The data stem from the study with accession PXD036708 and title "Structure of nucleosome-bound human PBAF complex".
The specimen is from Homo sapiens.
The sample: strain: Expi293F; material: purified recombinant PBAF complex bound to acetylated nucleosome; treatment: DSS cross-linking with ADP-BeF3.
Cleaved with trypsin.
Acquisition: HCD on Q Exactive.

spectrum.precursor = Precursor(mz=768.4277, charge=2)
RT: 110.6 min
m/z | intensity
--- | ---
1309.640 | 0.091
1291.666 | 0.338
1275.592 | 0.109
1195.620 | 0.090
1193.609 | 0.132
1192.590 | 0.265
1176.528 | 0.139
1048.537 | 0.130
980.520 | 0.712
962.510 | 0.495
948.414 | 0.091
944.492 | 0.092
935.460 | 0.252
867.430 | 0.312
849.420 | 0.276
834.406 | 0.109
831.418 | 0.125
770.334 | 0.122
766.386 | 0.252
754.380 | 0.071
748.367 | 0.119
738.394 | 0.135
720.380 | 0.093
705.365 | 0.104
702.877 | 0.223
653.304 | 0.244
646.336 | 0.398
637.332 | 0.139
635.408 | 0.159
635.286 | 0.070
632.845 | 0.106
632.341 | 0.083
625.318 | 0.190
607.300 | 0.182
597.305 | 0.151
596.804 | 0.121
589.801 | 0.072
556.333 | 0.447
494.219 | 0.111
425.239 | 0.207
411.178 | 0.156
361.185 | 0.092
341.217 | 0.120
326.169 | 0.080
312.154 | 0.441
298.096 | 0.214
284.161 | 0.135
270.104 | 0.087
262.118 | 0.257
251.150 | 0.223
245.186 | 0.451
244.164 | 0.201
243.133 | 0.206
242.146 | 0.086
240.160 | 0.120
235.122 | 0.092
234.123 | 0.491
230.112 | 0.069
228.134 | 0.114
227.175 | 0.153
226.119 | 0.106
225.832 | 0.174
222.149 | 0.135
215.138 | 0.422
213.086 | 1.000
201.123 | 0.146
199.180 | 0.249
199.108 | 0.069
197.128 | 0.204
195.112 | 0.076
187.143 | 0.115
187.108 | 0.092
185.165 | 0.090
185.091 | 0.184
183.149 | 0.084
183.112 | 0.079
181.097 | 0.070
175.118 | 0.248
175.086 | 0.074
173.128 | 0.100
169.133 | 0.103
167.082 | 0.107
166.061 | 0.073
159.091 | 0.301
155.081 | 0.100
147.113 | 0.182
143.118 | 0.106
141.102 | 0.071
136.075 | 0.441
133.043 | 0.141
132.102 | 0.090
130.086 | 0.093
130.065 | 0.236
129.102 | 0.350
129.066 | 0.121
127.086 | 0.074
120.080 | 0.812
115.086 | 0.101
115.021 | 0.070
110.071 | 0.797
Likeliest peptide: EIIC[Carbamidomethyl]HLTLPDVLL (confidence 0.99)
Theoretical neutral mass: 1534.8429 Da
Source protein: AT-rich interactive domain-containing protein 2 (ARID2, Q68CP9)
Residues: 402-414
Protein's organism: Homo sapiens
Specificity: one end was not made by the enzyme
Matched peaks:
- H immonium, 110.071
- y1+, 132.102
- C(cam) immonium, 133.043
- a2+, 215.138
- y2-H2O+, 227.175
- b2+, 243.133
- y2+, 245.186
- internal PDV, 312.154
- internal LPD, 326.169
- internal IC[Carbamidomethyl]H, 411.178
- internal LPDV, 425.239
- y5+, 556.333
- b10++, 596.804
- b10++ isotope, 597.305
- b5-H2O+, 635.286
- b11-H2O++, 637.332
- b11++, 646.336
- b5+, 653.304
- b12++, 702.877
- a6+, 738.394
- b6-H2O+, 748.367
- b6+, 766.386
- b7-H2O+, 849.420
- b7+, 867.430
- b8-H2O+, 962.510
- b8+, 980.520
- b10+, 1192.590
- b11+, 1291.666